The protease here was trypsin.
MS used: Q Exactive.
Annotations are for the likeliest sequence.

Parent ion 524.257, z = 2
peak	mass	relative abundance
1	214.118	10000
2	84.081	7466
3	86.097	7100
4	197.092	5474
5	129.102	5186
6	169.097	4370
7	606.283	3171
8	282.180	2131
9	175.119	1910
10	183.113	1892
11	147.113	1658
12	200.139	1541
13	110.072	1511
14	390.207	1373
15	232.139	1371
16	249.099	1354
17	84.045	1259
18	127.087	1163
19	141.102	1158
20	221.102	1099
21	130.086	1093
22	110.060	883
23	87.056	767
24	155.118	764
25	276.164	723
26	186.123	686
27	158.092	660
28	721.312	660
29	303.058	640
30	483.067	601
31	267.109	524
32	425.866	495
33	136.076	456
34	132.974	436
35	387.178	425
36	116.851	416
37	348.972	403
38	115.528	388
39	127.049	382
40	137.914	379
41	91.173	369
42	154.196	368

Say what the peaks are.
m/z 86.10: immonium L/I
m/z 87.06: immonium N
m/z 158.09: y1-NH3
m/z 175.12: y1
m/z 186.12: a2
m/z 197.09: b2-NH3
m/z 214.12: b2
m/z 276.16: y2
m/z 390.21: y3
m/z 606.28: y5
m/z 721.31: y6

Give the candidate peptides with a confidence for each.
1. VNIDTDNTR: near certain, 99%

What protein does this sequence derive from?
DUF4097 domain-containing protein (BG04_654, A0A0B6ATY6), residues 48 to 56.

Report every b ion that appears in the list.
b2.

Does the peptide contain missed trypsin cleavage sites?
Missed sites: 0.